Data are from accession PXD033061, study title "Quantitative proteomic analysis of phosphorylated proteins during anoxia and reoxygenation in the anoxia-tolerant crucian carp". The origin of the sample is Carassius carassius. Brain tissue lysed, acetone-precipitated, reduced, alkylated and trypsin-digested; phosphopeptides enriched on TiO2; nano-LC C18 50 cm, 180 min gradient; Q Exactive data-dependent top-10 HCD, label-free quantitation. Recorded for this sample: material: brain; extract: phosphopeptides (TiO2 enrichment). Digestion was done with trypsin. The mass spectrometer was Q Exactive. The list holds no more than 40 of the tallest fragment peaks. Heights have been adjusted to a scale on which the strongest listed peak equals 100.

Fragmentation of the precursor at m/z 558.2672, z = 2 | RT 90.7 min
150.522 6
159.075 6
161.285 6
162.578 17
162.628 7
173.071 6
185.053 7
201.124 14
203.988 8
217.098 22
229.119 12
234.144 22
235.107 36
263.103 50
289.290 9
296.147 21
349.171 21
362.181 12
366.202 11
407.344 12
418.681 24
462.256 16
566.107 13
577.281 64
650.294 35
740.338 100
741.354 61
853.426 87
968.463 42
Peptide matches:
1) FDIYDIDSK 65%
2) FDLYDLDSK 30%
Neutral mass: 1114.520 Da
Ion assignments (first sequence):
201.124: DI-CO internal
229.119: DI internal
234.144: y2+
235.107: a2+
263.103: b2+
349.171: y3+
462.256: y4+
577.281: y5+
740.338: y6+
853.426: y7+
968.463: y8+